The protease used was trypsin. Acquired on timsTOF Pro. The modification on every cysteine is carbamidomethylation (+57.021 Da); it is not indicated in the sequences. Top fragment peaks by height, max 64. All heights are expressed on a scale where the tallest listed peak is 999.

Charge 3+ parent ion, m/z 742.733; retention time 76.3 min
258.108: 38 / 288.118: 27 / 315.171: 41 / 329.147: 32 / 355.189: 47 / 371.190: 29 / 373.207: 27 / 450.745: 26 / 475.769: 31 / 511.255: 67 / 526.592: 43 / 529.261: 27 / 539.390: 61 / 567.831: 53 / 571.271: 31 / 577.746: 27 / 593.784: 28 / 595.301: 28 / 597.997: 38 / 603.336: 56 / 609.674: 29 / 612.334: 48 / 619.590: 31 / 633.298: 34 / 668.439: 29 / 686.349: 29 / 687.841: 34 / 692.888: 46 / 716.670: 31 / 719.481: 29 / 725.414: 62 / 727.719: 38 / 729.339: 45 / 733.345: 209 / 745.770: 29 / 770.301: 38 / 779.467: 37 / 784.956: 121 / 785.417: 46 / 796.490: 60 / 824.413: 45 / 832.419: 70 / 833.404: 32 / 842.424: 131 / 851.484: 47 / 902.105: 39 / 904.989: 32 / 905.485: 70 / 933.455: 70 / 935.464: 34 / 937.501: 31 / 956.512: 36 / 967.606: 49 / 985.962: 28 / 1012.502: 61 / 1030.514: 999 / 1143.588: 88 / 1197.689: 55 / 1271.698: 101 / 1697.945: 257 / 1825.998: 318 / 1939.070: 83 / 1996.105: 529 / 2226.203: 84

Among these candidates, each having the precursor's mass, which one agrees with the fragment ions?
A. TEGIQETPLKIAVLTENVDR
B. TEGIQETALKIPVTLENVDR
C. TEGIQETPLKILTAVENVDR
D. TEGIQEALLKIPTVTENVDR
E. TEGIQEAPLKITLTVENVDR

The answer is TEGIQEALLKIPTVTENVDR, option D. Per candidate, the matched b and y ions number 8 for A, 7 for B, 7 for C, 16 for D and 9 for E.

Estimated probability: 99%
Fragment ions:
m/z 258.108: internal-QE
m/z 288.118: b3
m/z 329.147: internal-QEA
m/z 371.190: internal-IQE
m/z 511.255: b5-H2O
m/z 529.261: b5
m/z 692.888: y12++
m/z 729.339: b7
m/z 733.345: y6
m/z 784.956: y14++
m/z 824.413: b8-H2O
m/z 832.419: y7
m/z 842.424: b8
m/z 904.989: y16-NH3++
m/z 905.485: y16-NH3++ M+1
m/z 933.455: y8
m/z 937.501: b9-H2O
m/z 1012.502: y9-H2O
m/z 1030.514: y9
m/z 1143.588: y10
m/z 1271.698: y11
m/z 1697.945: y15
m/z 1825.998: y16
m/z 1939.070: y17
m/z 1996.105: y18
m/z 2226.203: precursor